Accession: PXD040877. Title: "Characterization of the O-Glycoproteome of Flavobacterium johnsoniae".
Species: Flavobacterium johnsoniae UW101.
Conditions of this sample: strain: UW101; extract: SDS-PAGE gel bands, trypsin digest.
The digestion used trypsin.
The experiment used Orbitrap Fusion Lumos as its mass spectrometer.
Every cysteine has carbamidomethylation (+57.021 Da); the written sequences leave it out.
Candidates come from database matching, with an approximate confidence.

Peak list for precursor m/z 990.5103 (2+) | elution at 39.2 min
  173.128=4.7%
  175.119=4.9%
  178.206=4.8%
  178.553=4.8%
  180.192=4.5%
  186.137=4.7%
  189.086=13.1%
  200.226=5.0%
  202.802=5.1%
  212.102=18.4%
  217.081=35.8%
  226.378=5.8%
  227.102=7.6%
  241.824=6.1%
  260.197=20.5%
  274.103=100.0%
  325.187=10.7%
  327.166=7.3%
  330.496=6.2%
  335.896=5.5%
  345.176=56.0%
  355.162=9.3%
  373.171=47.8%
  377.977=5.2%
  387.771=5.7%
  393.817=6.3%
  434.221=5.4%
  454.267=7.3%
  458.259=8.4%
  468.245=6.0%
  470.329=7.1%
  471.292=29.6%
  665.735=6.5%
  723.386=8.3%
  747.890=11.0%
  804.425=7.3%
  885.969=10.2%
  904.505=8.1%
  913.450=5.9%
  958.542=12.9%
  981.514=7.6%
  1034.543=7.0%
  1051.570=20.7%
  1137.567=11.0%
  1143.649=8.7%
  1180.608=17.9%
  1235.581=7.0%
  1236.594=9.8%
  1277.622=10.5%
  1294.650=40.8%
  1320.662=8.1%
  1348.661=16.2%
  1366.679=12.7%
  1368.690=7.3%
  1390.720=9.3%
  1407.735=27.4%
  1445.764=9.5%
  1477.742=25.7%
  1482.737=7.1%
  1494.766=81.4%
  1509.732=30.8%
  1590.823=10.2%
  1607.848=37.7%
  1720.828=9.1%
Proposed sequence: SEGVISLNEFRYNPNLK [99%]
Modified residues: none
Theoretical neutral mass: 1979.0112 Da
Precursor mass error: -2.6 ppm
Bond coverage: 11 of 16
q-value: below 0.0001
Protein match: 30S ribosomal protein S1 (rpsA, A5FG81)
Protein positions: 72-88
Organism: Flavobacterium johnsoniae
Precursor neutral mass: 1979.006 Da
Stretches of unproven order: S1-E2, R11-N13, P14-N15, L16-K17
Fragment matches: 274.103 b3+; 1494.766 y12+; 345.176 a4+; 373.171 b4+; 1294.650 y10+; 1607.848 y13+; 217.081 b2+; 1509.732 b13+; 471.292 y4+; 1407.735 y11+; 1477.742 y12-NH3+; 1051.570 y8+; 260.197 y2+; 212.102 int. NP; 1180.608 y9+; 189.086 a2+; 747.890 y12++; 325.187 int. PNL; 1277.622 y10-NH3+; 1590.823 y13-NH3+; 355.162 b4-H2O+; 1390.720 y11-NH3+; 1720.828 b15+; 904.505 y7+; 981.514 parent-H2O++; 454.267 y4-NH3+; 804.425 y13++; 1034.543 y8-NH3+; 468.245 b5-H2O+